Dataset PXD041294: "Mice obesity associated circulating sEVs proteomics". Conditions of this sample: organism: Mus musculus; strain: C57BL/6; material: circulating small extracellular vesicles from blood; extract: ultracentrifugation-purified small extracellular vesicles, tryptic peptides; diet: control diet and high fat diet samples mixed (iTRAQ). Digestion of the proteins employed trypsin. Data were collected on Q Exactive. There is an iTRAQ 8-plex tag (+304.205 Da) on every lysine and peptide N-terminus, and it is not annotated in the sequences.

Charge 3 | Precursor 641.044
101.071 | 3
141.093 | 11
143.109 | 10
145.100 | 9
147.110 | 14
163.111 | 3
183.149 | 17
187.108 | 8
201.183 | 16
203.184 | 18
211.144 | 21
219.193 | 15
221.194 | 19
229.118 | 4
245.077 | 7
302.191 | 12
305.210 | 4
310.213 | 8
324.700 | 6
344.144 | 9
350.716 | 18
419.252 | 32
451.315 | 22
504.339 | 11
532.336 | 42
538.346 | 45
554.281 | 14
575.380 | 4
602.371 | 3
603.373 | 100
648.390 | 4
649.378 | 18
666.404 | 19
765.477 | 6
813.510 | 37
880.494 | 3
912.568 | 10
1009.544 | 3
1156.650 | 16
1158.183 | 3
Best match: NLAPLVEDVQSK, 99%
Modifications: only the fixed ones
Elemental formula: C71[13C]14H145N21[15N]2O26
Bonds covered: 10 of 11
Precursor neutral mass: 1920.110 Da
Assigned peaks:
101.071 | 3 "immonium Q"
141.093 | 11 "?"
143.109 | 10 "?"
145.100 | 9 "?"
147.110 | 14 "?"
163.111 | 3 "?"
183.149 | 17 "int. PL-CO"
187.108 | 8 "?"
201.183 | 16 "?"
203.184 | 18 "?"
211.144 | 21 "int. PL"
219.193 | 15 "?"
221.194 | 19 "?"
229.118 | 4 "int. VE"
245.077 | 7 "int. ED"
302.191 | 12 "?"
305.210 | 4 "tag ion"
310.213 | 8 "int. PLV"
324.700 | 6 "y3-H2O^2"
344.144 | 9 "int. VED"
350.716 | 18 "?"
419.252 | 32 "b1"
451.315 | 22 "y1"
504.339 | 11 "a2"
532.336 | 42 "b2"
538.346 | 45 "y2"
554.281 | 14 "int. PLVED"
575.380 | 4 "a3"
602.371 | 3 "?"
603.373 | 100 "b3"
648.390 | 4 "y3-H2O"
649.378 | 18 "y3-NH3"
666.404 | 19 "y3"
765.477 | 6 "y4"
813.510 | 37 "b5"
880.494 | 3 "y5"
912.568 | 10 "b6"
1009.544 | 3 "y6"
1156.650 | 16 "b8"
1158.183 | 3 "?"